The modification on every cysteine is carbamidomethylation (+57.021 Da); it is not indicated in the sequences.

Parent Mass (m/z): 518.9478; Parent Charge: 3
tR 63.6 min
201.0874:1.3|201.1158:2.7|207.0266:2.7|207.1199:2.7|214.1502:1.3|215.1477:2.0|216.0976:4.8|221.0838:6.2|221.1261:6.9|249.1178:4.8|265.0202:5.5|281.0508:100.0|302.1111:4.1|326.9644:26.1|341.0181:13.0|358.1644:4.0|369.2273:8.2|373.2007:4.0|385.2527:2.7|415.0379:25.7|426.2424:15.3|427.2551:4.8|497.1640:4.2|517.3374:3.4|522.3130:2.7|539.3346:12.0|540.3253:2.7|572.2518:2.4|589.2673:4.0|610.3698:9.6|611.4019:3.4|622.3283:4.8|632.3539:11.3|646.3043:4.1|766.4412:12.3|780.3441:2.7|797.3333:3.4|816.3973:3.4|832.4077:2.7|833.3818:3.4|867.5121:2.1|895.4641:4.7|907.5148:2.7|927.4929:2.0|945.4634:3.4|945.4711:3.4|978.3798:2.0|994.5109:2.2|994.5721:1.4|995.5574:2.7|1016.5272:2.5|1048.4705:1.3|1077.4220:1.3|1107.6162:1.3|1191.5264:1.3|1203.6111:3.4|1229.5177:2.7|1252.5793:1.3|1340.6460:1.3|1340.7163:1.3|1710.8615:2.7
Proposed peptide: QLMSEVSGLALGPPR (90%)
Modified residues: none
Monoisotopic mass: 1553.8236 Da
Error: -1.3 ppm
Share of listed intensity explained: 16%
Cleavages seen: 6 of 14
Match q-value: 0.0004
Assignments: 369.23 y3, 426.24 y4, 539.33 y5, 610.37 y6, 867.51 y9, 589.27 b5, 945.47 b9, 1016.53 b10, 522.31 y5-NH3, 572.25 b5-NH3

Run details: organism=Oncorhynchus mykiss. Recorded for this sample: material: posterior intestinal mucosa; treatment: Yersinia ruckeri biotype 2 (A7959-11) bath exposure; time: 3 days post exposure; extract: FASP tryptic digest. The proteins had been digested by trypsin. Instrument = TripleTOF 5600.